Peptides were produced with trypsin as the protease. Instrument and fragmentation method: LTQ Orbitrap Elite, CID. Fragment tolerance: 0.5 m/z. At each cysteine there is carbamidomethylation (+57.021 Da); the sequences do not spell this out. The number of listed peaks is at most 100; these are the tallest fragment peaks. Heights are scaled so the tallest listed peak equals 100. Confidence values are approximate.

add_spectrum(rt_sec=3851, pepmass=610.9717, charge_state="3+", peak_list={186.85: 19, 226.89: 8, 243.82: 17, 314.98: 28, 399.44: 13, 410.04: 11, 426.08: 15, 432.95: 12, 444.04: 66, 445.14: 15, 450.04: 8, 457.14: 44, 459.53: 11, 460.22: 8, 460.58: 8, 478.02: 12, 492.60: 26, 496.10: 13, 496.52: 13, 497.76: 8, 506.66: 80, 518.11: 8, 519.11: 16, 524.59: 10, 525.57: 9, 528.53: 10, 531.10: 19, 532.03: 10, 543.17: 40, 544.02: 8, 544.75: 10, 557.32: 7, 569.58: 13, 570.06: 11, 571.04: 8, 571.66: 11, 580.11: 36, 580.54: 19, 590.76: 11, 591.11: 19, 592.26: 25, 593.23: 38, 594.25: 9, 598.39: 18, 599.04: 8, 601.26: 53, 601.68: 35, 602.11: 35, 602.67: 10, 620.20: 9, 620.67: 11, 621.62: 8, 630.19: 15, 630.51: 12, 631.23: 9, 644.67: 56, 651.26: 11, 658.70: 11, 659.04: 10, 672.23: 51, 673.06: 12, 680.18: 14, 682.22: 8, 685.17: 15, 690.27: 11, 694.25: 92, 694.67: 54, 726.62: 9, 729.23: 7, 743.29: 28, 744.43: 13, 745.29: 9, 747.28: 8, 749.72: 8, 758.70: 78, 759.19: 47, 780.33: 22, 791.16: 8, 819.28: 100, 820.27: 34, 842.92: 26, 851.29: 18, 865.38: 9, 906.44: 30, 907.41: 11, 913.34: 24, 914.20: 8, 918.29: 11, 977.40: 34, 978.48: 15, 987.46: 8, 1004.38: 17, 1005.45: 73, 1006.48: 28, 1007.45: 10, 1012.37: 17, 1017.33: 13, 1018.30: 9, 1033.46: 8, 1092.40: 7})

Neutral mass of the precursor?
M = (m/z − 1.00728) × 3 = 1829.893 Da.

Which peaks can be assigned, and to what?
314.98 (y3), 444.04 (y4), 543.17 (y5), 672.23 (y6), 819.28 (y7), 918.29 (y8), 1033.46 (y9), 590.76 (y10++), 690.27 (y13++), 651.26 (b8), 913.34 (b10), 457.14 (b10++), 1012.37 (b11), 506.66 (b11++), 644.67 (b13++), 694.25 (b14++), 758.70 (b15++), 842.92 (b17++), 426.08 (y4-H2O), 749.72 (b15-H2O++), 580.11 (b7 or b12++), 445.14 (y4 iso1), 544.02 (y5 iso1), 673.06 (y6 iso1), 820.27 (y7 iso1), 914.20 (b10 iso1)

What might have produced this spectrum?
SGHVAGAAFDVFEVEPAK, high, 99%

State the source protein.
D-3-phosphoglycerate dehydrogenase (A4A59_34450, A0A154I836, Rhizobium leguminosarum), residues 249 to 266 (not unique: other genes encoding it, 12).

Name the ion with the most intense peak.
The peak at m/z 819.28 is assigned to y7, which represents the last 7 residues (FEVEPAK), charge 1+.

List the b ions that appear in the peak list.
b8, b10, b11, b13, b14, b15 and b17.

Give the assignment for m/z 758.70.
m/z 758.70 is identified as b15++, representing the first 15 residues (SGHVAGAAFDVFEVE), charge 2+.